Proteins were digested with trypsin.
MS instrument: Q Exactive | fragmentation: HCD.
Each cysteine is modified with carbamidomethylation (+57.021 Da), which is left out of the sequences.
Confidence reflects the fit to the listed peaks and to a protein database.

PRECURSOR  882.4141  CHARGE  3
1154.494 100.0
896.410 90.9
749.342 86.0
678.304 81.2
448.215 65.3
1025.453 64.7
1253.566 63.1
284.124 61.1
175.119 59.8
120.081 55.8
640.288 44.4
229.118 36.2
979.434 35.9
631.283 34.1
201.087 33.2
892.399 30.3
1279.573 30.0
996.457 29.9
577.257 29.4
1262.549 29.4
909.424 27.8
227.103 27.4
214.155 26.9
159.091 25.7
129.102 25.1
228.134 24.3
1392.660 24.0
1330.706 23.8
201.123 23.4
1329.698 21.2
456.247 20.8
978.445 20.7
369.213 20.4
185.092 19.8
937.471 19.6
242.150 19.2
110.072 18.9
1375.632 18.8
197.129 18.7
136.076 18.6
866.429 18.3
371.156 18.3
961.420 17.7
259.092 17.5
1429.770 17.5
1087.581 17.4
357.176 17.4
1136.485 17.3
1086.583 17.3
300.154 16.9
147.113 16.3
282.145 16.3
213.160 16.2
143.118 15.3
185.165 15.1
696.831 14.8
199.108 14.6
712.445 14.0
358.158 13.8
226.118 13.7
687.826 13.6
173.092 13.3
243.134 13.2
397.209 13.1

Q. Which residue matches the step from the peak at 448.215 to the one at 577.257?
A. Observed 129.042, residue mass 129.043, matched to glutamate (E).

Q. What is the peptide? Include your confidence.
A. QLCAEHGISPEGIVEEFATEGTDR (confidence 0.99)

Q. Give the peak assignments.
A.
imm H 110.072
imm F 120.081
AT internal 173.092
y1 175.119
SP internal 185.092
IV-CO internal 185.165
PE-CO internal 199.108
AE internal 201.087
IS internal 201.123
IV internal 213.160
a2 214.155
PE internal 227.103
VE internal 229.118
b2 242.150
EE internal 259.092
EGI-H2O internal 282.145
PEG internal 284.124
EGI internal 300.154
VEE internal 358.158
SPEG internal 371.156
PEGI internal 397.209
y4 448.215
y5 577.257
b12-H2O²⁺ 631.283
b12²⁺ 640.288
y6 678.304
b13-H2O²⁺ 687.826
b13²⁺ 696.831
y7 749.342
b8-NH3 892.399
y8 896.410
b8 909.424
b9-H2O 978.445
b9-NH3 979.434
b9 996.457
y9 1025.453
y10-H2O 1136.485
y10 1154.494
y11 1253.566
b12-NH3 1262.549
b12 1279.573
b13-NH3 1375.632
b13 1392.660

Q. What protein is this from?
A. Tubulin gamma-2 chain (TUBG2, Q9NRH3), residues 24 to 47 (not unique: other genes encoding it, 1).

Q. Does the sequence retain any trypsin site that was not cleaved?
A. Missed cleavages: none.